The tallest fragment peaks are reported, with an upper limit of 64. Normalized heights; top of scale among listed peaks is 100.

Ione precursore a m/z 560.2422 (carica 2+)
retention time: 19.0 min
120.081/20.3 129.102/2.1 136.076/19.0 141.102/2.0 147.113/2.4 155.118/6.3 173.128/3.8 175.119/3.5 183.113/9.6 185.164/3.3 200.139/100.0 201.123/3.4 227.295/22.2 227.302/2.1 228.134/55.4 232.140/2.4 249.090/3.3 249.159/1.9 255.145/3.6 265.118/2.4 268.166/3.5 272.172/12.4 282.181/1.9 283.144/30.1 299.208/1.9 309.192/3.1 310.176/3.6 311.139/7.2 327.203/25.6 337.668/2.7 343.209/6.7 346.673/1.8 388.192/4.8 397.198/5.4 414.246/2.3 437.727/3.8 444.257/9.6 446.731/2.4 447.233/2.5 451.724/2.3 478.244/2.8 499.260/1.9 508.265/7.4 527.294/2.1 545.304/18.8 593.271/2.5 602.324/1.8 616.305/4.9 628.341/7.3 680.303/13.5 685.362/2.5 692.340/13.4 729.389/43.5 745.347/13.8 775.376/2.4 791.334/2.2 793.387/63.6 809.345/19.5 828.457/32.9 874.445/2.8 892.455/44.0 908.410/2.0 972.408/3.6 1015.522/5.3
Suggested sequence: FYESDVM(ox)GR
Confidence in the match: 98%
Calculated mass: 1118.4703 Da
Matched intensity: 21%
Bonds covered: 7 of 8
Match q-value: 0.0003
From protein: Alpha-2-macroglobulin (A2M, P01023)
Taxon: Homo sapiens
Order taken from the database: V6-M7
What each peak is: y1 (175.119), y2 (232.140), y4 (478.244), y5 (593.271), y6 (680.303), y7 (809.345), y8 (972.408), b2 (311.139), y4-CH4SO (414.246), y6-CH4SO (616.305), y7-CH4SO (745.347), y7-H2O (791.334), y8-CH4SO (908.410), a2 (283.144), imm(F) (120.081), imm(Y) (136.076)

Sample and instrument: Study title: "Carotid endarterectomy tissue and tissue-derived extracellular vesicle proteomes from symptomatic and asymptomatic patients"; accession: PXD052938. Sample source (organism): Homo sapiens. Peptides were generated by digestion with trypsin. Acquisition: HCD on Orbitrap Exploris 480.